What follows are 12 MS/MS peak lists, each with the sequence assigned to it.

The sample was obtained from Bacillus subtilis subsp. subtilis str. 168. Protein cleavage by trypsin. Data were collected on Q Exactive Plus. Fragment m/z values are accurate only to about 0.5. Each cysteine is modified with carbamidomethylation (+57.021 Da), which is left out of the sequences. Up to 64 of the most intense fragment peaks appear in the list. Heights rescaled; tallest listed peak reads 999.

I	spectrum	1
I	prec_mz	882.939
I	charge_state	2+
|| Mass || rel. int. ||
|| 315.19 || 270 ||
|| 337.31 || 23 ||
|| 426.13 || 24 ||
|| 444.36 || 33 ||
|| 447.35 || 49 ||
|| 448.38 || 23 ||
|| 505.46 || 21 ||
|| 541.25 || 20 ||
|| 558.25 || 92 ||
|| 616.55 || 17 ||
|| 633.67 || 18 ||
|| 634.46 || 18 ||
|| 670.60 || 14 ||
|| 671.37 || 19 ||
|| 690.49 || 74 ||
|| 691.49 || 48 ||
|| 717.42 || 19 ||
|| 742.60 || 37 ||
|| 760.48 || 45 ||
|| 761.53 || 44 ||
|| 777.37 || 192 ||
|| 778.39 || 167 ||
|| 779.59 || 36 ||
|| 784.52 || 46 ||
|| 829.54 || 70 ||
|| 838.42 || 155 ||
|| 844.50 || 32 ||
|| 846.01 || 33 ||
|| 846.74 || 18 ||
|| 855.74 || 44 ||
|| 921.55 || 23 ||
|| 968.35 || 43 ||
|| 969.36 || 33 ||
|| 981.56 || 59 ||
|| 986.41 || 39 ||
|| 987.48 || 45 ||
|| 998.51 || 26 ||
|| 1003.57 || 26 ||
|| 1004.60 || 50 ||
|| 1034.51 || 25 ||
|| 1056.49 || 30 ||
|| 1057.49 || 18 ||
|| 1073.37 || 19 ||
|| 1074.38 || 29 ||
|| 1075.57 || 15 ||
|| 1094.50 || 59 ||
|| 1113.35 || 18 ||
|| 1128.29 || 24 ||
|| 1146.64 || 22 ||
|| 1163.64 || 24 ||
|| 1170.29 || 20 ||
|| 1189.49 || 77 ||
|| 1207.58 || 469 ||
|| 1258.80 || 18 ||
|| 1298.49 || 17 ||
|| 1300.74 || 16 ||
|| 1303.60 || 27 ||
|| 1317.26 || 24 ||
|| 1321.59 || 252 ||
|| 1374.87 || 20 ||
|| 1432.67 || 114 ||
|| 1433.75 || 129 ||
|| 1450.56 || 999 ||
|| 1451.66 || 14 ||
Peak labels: 315.19 -> y3 +PQA | 444.36 -> y4 +E | 558.25 -> y5 +N | 671.37 -> y6 +L | 784.52 -> y7 +L | 921.55 -> y8 +H | 1034.51 -> y9 +L | 1163.64 -> y10 +E | 844.50 -> b7 | 981.56 -> b8 +H | 1094.50 -> b9 +L | 1207.58 -> b10 +L | 1321.59 -> b11 +N | 1450.56 -> b12 +E | 838.42 -> b14++ +PQ | 426.13 -> y4-H2O | 541.25 -> y5-NH3 | 1146.64 -> y10-NH3 | 1189.49 -> b10-H2O | 1303.60 -> b11-H2O | 1432.67 -> b12-H2O | 1433.75 -> b12-NH3 | 1451.66 -> b12 13C
ID: ELTEEELHLLNEPQA (confident)
Formula: C76H121N19O29; Calculated mass: 1763.8578 Da; Explained intensity: 66%; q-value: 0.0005; Source protein: Uncharacterized RNA pseudouridine synthase YtzG (ytzG, O32068); Location: 225-239

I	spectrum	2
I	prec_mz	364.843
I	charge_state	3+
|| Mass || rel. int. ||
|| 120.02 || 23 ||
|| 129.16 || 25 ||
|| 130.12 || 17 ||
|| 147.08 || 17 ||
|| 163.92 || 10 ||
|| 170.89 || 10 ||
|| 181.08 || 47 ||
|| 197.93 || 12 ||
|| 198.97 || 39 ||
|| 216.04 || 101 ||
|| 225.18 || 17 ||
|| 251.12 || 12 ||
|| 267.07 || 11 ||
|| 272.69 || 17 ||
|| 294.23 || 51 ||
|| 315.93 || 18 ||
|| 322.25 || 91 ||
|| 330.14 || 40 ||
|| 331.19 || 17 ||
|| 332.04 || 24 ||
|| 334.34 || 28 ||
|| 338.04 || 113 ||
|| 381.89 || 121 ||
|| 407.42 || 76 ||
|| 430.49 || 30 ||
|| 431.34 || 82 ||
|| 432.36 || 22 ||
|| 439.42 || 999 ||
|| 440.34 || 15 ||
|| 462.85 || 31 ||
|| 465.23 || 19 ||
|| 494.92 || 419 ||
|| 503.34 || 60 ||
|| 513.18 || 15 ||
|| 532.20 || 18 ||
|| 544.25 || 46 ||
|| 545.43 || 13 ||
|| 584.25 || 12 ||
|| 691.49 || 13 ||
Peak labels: 294.23 -> y2 +M(ox)K | 431.34 -> y3 +H | 544.25 -> y4 +L | 381.89 -> y6++ +AF | 439.42 -> y7++ +D | 503.34 -> y8++ +Q | 216.04 -> b2 +SQ | 129.16 -> y1-H2O | 338.04 -> y5-NH3++ | 120.02 -> imm. F | 432.36 -> y3 13C | 545.43 -> y4 13C
ID: SQDAFLHM(ox)K (confident)
Formula: C47H73N13O15S; Calculated mass: 1091.5070 Da; Explained intensity: 61%; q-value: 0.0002; Source protein: Quinol oxidase subunit 1 (qoxB, P34956); Location: 557-565

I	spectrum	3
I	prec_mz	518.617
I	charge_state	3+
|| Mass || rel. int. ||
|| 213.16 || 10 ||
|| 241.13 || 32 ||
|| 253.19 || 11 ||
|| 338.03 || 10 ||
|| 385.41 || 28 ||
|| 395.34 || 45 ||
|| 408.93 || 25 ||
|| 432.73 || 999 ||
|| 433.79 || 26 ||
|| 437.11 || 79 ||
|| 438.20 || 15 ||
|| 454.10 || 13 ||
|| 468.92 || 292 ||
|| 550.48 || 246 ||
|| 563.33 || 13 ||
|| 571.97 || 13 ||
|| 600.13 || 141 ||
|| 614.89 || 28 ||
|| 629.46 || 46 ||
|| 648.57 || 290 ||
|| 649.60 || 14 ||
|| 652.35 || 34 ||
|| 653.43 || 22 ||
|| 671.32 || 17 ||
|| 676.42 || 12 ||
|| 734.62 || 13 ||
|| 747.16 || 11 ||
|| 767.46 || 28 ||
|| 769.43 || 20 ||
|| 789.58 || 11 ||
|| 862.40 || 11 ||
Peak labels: 395.34 -> y6++ | 468.92 -> y7++ +F | 550.48 -> y8++ +Y | 600.13 -> y9++ +V | 648.57 -> y10++ +P | 432.73 -> y10+++ | 241.13 -> b2-H2O | 437.11 -> b4-H2O | 438.20 -> b4-H2O 13C
ID: EEPVYFLLYKPR (confident)
Formula: C76H112N16O19; Calculated mass: 1552.8290 Da; Explained intensity: 84%; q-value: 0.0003; Source protein: Ribosomal large subunit pseudouridine synthase B (rluB, P35159); Location: 58-69

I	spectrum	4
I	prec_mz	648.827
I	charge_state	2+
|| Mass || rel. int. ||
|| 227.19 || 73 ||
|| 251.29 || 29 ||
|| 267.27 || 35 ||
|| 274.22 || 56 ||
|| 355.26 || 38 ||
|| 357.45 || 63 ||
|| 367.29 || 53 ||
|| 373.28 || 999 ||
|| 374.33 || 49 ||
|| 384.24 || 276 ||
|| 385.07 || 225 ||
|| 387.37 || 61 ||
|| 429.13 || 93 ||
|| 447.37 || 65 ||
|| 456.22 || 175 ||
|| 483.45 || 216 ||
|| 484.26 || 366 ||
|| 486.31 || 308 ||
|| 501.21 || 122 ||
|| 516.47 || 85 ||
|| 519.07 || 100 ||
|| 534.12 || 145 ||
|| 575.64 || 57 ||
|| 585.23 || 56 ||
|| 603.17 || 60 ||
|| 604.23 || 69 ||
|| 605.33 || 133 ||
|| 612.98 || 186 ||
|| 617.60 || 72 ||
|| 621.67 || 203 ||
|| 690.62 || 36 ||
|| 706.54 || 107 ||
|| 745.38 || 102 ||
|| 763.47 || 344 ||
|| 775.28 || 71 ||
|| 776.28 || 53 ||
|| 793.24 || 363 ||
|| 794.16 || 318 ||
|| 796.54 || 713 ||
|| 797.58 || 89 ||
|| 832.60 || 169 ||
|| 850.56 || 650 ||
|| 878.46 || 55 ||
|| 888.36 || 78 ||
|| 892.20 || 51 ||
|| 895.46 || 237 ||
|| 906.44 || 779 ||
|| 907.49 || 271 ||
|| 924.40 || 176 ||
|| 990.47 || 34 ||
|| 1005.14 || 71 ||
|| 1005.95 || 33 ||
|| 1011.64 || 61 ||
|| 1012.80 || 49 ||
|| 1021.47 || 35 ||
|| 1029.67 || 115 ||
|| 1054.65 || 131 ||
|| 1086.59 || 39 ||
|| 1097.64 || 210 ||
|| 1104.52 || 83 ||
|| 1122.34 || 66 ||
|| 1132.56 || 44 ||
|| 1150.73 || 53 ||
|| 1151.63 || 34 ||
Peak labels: 373.28 -> y3 +PEK | 486.31 -> y4 +I | 796.54 -> y6 +FY | 895.46 -> y7 +V | 1097.64 -> y9 +SD | 501.21 -> b5 | 924.40 -> b8 +FYI | 1021.47 -> b9 +P | 355.26 -> y3-H2O | 878.46 -> y7-NH3 | 384.24 -> b4-H2O | 484.26 -> b5-NH3 | 793.24 -> b7-H2O | 906.44 -> b8-H2O | 1132.56 -> b10-H2O | 797.58 -> y6 13C
ID: QASDVFYIPEK (confident)
Formula: C60H89N13O19; Calculated mass: 1295.6398 Da; Explained intensity: 47%; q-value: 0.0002; Source protein: IrrE N-terminal-like domain-containing protein (Q84BM7); Location: 128-138

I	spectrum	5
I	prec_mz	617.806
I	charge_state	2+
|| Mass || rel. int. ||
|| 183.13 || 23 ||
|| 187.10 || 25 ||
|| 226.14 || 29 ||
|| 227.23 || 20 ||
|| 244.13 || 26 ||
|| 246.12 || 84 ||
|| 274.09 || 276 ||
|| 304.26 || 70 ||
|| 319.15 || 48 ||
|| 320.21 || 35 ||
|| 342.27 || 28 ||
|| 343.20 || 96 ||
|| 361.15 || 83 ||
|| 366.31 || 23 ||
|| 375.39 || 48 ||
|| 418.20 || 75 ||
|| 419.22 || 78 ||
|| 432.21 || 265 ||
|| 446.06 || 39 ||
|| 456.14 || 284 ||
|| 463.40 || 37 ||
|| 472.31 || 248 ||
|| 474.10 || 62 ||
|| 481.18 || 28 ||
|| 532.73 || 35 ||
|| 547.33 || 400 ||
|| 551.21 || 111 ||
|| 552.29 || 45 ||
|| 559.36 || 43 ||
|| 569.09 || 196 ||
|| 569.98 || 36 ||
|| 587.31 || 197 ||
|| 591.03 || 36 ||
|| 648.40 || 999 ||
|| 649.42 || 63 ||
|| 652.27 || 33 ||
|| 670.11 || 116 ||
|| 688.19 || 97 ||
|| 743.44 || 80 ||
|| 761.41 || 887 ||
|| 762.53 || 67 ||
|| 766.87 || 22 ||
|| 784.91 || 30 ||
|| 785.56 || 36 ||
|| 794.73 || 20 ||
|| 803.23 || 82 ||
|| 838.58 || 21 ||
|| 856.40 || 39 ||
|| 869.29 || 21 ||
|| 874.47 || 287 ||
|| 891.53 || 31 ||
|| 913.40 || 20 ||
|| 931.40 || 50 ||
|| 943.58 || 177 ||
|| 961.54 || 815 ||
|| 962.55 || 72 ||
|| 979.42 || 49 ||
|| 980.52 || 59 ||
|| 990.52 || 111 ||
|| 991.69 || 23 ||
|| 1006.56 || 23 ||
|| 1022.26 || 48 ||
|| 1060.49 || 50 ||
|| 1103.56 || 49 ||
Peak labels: 304.26 -> y2 +ER | 432.21 -> y4 +GA | 547.33 -> y5 +D | 648.40 -> y6 +T | 761.41 -> y7 +L | 874.47 -> y8 +I | 961.54 -> y9 +S | 274.09 -> b2 +SW | 361.15 -> b3 +S | 474.10 -> b4 +I | 587.31 -> b5 +L | 931.40 -> b9 | 1060.49 -> b10 +E | 743.44 -> y7-H2O | 856.40 -> y8-H2O | 943.58 -> y9-H2O | 472.31 -> y9-H2O++ | 343.20 -> b3-H2O | 456.14 -> b4-H2O | 913.40 -> b9-H2O | 246.12 -> a2 | 559.36 -> a5 | 649.42 -> y6 13C | 762.53 -> y7 13C | 962.55 -> y9 13C
ID: SWSILTDGAER (confident)
Formula: C53H83N15O19; Calculated mass: 1233.5990 Da; Explained intensity: 75%; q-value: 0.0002; Source protein: 3'-5' exonuclease DinG (dinG, P54394); Location: 566-576

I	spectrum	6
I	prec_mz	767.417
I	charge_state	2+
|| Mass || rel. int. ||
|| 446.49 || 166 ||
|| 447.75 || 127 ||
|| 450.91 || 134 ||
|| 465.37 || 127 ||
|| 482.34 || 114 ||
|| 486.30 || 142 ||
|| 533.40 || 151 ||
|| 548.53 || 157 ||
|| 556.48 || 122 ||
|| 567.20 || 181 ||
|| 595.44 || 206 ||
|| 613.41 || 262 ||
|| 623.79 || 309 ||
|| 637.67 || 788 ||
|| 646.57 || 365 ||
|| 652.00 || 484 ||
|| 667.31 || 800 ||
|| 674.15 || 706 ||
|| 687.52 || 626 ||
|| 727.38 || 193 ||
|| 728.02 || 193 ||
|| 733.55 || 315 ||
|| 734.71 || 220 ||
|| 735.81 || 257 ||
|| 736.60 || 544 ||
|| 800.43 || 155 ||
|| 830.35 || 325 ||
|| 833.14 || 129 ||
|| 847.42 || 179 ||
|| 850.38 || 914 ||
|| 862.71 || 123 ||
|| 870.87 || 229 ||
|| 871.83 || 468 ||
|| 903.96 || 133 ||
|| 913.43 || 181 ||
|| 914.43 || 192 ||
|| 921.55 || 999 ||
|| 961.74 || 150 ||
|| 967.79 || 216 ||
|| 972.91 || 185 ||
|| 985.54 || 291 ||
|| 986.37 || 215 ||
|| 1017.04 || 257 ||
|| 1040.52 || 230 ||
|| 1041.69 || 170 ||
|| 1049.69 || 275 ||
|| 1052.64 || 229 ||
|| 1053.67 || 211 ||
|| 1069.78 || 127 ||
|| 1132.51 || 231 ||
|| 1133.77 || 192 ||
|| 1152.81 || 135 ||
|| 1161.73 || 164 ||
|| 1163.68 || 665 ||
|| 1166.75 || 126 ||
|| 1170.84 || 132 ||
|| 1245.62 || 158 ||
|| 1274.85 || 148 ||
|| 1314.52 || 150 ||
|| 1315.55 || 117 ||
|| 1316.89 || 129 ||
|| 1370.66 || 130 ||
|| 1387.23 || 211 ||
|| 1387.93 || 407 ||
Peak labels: 486.30 -> y4 | 687.52 -> y6 +SN | 850.38 -> y7 +Y | 921.55 -> y8 +A | 1049.69 -> y9 +Q | 1163.68 -> y10 +N | 646.57 -> y11++ +Q | 613.41 -> b5 | 847.42 -> b7 +AY | 1161.73 -> b10 +SNL | 1387.93 -> b12 +LL | 595.44 -> b5-H2O | 1370.66 -> b12-NH3
ID: LEQNQAYSNLLLK (confident)
Formula: C68H112N18O22; Calculated mass: 1532.8199 Da; Explained intensity: 31%; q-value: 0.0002; Source protein: Probable ribosomal RNA small subunit methyltransferase B (rsmB, P94464); Location: 17-29

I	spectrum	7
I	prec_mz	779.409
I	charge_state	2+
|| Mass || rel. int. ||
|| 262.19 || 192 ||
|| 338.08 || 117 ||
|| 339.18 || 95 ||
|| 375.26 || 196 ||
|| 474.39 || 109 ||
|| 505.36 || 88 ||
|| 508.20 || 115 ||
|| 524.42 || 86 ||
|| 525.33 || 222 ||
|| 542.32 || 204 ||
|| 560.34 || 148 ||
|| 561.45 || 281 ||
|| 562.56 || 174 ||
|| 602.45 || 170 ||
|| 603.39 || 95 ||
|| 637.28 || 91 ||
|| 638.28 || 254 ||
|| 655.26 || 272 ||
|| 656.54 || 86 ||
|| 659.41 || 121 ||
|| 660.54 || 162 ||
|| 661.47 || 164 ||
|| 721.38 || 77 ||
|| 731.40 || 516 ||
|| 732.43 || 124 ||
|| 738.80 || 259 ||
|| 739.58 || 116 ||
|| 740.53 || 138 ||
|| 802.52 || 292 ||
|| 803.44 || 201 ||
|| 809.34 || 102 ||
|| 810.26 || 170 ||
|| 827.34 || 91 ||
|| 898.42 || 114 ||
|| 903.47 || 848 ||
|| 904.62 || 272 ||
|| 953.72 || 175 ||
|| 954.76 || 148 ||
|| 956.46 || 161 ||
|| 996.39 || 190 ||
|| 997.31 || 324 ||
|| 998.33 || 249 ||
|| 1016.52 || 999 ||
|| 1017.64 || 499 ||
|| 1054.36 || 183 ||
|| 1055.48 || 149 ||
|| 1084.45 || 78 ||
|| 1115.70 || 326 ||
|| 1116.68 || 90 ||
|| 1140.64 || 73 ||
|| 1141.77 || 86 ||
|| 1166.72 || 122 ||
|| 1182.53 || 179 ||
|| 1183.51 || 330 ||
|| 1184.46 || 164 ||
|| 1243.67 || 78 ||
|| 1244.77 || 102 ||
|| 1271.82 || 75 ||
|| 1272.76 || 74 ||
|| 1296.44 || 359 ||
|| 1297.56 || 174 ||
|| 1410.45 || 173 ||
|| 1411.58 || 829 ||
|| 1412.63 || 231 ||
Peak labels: 262.19 -> y2 +DK | 375.26 -> y3 +I | 474.39 -> y4 +V | 602.45 -> y5 +Q | 731.40 -> y6 +E | 802.52 -> y7 +A | 903.47 -> y8 +T | 1016.52 -> y9 +L | 1115.70 -> y10 +V | 1243.67 -> y11 +Q | 542.32 -> b5 | 655.26 -> b6 +L | 827.34 -> b8 +TA | 956.46 -> b9 +E | 1084.45 -> b10 +Q | 1183.51 -> b11 +V | 1296.44 -> b12 +I | 1411.58 -> b13 +D | 524.42 -> b5-H2O | 525.33 -> b5-NH3 | 637.28 -> b6-H2O | 638.28 -> b6-NH3 | 809.34 -> b8-H2O | 732.43 -> y6 13C | 904.62 -> y8 13C | 1017.64 -> y9 13C | 1116.68 -> y10 13C | 1184.46 -> b11 13C | 1297.56 -> b12 13C | 1412.63 -> b13 13C
ID: ANEQVLTAEQVIDK (confident)
Formula: C66H112N18O25; Calculated mass: 1556.8046 Da; Explained intensity: 62%; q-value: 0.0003; Source protein: GTP pyrophosphokinase (relA, O54408); Location: 2-15

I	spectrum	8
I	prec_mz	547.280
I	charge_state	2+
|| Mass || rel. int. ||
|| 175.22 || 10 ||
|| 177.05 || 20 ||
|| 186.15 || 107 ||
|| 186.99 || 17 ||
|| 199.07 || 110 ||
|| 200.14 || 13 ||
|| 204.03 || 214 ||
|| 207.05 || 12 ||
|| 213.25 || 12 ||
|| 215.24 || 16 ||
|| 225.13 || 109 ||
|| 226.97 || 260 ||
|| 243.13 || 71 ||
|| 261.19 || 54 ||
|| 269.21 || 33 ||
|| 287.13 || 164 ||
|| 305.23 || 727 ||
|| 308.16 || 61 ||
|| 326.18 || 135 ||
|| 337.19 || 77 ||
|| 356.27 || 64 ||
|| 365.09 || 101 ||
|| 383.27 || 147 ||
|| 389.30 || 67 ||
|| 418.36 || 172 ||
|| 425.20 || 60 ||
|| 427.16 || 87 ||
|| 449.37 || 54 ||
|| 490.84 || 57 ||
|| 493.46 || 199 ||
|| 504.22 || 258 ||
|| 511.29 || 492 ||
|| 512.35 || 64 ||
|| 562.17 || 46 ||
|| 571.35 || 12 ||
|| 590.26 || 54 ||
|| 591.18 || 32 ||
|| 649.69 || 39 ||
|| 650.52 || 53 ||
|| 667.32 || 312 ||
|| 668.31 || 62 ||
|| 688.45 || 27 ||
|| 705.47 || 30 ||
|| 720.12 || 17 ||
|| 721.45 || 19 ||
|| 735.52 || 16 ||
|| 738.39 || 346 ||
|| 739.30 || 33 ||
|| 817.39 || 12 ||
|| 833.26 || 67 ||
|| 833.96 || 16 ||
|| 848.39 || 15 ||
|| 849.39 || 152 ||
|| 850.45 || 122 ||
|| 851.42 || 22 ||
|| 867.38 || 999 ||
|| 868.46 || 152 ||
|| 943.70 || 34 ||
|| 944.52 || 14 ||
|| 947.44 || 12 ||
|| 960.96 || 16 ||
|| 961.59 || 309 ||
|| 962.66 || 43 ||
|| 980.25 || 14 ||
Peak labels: 261.19 -> y2 +QN | 389.30 -> y3 +K | 504.22 -> y4 +D | 667.32 -> y5 +Y | 738.39 -> y6 +A | 867.38 -> y7 +E | 490.84 -> y8++ +I | 226.97 -> b2 +II | 356.27 -> b3 +E | 427.16 -> b4 +A | 590.26 -> b5 +Y | 705.47 -> b6 +D | 833.26 -> b7 +K | 961.59 -> b8 +Q | 243.13 -> y2-H2O | 849.39 -> y7-H2O | 199.07 -> a2 | 668.31 -> y5 13C | 739.30 -> y6 13C | 868.46 -> y7 13C | 962.66 -> b8 13C
ID: IIEAYDKQN (confident)
Formula: C48H76N12O17; Calculated mass: 1092.5451 Da; Explained intensity: 50%; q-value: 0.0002; Source protein: PhoH-like protein (phoH, P46343); Location: 311-319

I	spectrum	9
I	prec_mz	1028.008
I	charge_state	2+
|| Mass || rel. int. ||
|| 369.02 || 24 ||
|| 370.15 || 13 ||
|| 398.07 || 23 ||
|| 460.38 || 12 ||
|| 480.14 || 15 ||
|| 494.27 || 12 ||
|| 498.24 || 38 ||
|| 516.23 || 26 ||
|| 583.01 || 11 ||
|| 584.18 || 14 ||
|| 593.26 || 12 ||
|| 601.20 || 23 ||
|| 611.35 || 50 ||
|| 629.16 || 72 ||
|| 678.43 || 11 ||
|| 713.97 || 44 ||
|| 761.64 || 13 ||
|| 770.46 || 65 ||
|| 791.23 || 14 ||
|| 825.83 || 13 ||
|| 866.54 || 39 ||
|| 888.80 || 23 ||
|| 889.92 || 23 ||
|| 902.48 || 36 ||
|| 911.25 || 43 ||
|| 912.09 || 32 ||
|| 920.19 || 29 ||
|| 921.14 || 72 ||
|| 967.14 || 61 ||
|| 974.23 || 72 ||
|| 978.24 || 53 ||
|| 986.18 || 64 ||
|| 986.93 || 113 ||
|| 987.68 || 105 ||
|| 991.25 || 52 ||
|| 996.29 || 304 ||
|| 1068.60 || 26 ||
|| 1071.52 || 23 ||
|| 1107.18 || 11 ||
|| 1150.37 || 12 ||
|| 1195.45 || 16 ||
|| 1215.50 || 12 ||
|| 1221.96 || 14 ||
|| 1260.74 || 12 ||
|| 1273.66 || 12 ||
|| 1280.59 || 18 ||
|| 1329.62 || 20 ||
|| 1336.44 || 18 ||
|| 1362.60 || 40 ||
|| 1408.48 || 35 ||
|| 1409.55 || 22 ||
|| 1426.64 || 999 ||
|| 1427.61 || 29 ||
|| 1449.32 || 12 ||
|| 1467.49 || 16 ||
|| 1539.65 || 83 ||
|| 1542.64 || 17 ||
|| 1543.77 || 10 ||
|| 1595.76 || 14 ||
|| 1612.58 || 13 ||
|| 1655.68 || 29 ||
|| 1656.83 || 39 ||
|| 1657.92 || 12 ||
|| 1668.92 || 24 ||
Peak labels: 866.54 -> y7 | 1068.60 -> y9 +TT | 1329.62 -> y11 +NM(ox) | 1426.64 -> y12 +P | 713.97 -> y12++ | 1539.65 -> y13 +I | 770.46 -> y13++ | 1668.92 -> y14 +E | 920.19 -> y16++ +GL | 516.23 -> b5 | 629.16 -> b6 +I | 1408.48 -> y12-H2O | 369.02 -> b4-H2O | 498.24 -> b5-H2O | 611.35 -> b6-H2O | 1071.52 -> b10-NH3 | 601.20 -> a6 | 1427.61 -> y12 13C
ID: ESGLEIPNM(ox)TTFMQSLIK (confident)
Formula: C89H147N21O30S2; Calculated mass: 2054.0064 Da; Explained intensity: 51%; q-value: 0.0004; Source protein: Repressor Rok (rok, O34857); Location: 147-164

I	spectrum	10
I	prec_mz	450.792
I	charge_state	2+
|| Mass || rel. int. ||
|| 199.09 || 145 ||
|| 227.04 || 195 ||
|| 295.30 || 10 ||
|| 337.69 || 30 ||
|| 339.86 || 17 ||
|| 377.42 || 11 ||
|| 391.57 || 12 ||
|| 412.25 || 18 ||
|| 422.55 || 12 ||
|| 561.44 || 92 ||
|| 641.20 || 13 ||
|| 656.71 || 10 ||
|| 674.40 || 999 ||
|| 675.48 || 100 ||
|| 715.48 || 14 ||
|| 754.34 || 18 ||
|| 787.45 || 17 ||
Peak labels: 561.44 -> y5 | 674.40 -> y6 +I | 337.69 -> y6++ | 227.04 -> b2 +LI | 754.34 -> b7 | 199.09 -> a2 | 675.48 -> y6 13C
ID: LIIETALK (confident)
Formula: C42H77N9O12; Calculated mass: 899.5692 Da; Explained intensity: 92%; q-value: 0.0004; Source protein: Uncharacterized HTH-type transcriptional regulator YuxN (yuxN, P40950); Location: 7-14

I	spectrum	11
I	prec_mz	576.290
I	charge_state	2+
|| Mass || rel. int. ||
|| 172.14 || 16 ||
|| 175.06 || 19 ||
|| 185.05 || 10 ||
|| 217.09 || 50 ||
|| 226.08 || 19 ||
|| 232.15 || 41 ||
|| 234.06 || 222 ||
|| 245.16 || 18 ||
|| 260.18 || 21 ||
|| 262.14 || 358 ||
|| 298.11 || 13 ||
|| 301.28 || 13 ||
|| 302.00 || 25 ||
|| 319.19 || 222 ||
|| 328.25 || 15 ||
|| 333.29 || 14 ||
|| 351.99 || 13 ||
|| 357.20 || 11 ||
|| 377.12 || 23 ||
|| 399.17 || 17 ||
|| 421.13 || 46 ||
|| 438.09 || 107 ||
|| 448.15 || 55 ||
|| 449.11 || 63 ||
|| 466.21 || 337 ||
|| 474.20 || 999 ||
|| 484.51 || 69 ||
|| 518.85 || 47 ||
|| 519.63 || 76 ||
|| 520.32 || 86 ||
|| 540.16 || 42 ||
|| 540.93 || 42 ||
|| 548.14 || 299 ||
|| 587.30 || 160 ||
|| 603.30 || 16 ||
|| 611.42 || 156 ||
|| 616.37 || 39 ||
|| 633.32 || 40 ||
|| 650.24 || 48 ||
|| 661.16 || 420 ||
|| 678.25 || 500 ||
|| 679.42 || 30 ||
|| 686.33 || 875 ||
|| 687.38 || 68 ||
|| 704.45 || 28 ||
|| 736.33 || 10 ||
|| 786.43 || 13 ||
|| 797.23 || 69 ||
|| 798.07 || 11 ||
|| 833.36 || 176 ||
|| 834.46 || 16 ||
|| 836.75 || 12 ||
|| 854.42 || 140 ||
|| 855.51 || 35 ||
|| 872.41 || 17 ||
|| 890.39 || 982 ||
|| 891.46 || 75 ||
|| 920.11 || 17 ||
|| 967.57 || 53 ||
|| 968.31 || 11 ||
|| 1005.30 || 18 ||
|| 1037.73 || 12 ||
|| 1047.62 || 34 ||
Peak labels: 377.12 -> y3 +DDK | 474.20 -> y4 +P | 587.30 -> y5 +I | 686.33 -> y6 +V | 833.36 -> y7 +F | 319.19 -> b3 +NFG | 466.21 -> b4 +F | 678.25 -> b6 +VI | 302.00 -> b3-NH3 | 448.15 -> b4-H2O | 449.11 -> b4-NH3 | 548.14 -> b5-NH3 | 234.06 -> a2 | 438.09 -> a4 | 262.14 -> y2 or b2 | 890.39 -> y8 or b8 | 679.42 -> b6 13C | 687.38 -> y6 13C | 834.46 -> y7 13C
ID: NFGFVIPDDK (confident)
Formula: C54H78N12O16; Calculated mass: 1150.5659 Da; Explained intensity: 74%; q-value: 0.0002; Source protein: Ribonuclease R (rnr, O32231); Location: 149-158

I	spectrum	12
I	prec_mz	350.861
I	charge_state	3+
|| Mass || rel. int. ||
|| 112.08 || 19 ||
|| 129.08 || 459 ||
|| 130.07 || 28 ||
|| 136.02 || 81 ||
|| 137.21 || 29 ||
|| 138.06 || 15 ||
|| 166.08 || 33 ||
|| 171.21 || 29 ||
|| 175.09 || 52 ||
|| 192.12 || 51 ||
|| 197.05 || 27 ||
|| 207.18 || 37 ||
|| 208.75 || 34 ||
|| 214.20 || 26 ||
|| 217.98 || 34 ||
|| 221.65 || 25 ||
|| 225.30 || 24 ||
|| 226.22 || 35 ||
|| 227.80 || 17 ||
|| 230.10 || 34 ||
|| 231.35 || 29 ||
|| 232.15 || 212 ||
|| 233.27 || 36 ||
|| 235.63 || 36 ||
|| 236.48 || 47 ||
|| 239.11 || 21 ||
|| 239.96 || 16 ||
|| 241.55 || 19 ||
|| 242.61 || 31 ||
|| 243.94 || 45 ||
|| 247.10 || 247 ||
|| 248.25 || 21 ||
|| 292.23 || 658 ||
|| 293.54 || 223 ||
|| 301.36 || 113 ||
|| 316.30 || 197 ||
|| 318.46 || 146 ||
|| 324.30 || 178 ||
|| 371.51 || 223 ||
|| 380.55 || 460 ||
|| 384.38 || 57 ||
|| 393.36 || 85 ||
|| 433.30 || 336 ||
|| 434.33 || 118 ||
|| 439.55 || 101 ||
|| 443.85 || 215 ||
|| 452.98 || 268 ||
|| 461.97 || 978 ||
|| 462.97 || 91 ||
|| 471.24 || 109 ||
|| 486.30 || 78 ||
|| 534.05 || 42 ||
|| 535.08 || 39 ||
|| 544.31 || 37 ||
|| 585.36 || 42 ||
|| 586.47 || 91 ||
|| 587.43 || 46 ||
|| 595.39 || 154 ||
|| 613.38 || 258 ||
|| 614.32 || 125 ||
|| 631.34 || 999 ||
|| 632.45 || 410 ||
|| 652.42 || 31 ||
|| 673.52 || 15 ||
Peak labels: 175.09 -> y1 +R | 232.15 -> y2 +G | 433.30 -> y4 +SN | 631.34 -> y6 +PT | 316.30 -> y6++ | 380.55 -> y7++ +K | 461.97 -> y8++ +Y | 292.23 -> b2 +KY | 214.20 -> y2-H2O | 452.98 -> y8-H2O++ | 136.02 -> imm. Y | 434.33 -> y4 13C | 632.45 -> y6 13C
ID: KYKPTSNGR (confident)
Formula: C45H75N15O14; Calculated mass: 1049.5618 Da; Explained intensity: 55%; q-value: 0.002; Source protein: Large ribosomal subunit protein uL2 (rplB, P42919); Location: 5-13